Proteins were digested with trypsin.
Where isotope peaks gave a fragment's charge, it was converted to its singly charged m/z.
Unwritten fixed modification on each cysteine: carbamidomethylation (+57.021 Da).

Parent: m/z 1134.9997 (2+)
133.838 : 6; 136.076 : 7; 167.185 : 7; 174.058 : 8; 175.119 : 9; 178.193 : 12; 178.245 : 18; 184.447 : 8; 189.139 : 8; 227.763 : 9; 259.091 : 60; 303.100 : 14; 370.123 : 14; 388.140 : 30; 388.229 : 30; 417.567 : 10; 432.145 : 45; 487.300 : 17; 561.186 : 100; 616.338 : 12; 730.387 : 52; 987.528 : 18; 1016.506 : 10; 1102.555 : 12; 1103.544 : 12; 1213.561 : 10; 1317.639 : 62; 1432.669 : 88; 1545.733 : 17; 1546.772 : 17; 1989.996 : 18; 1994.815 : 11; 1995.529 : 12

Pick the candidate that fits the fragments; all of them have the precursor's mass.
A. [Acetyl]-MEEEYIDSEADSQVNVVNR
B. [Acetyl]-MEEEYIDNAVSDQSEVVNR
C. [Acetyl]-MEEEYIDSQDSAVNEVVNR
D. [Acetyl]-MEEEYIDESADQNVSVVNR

C
In terms of matched b and y ions, the counts are 10 for A, 11 for B, 14 for C and 10 for D.

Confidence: very strong, 99%
Annotated peaks:
ion	m/z
immonium Y	136.08
b1	174.06
y1	175.12
internal EE	259.09
b2	303.10
y3	388.23
b3	432.15
y4	487.30
b4	561.19
y5	616.34
y6	730.39
y9	987.53
y10	1102.56
y11-NH3	1213.56
y12	1317.64
y13	1432.67
y14	1545.73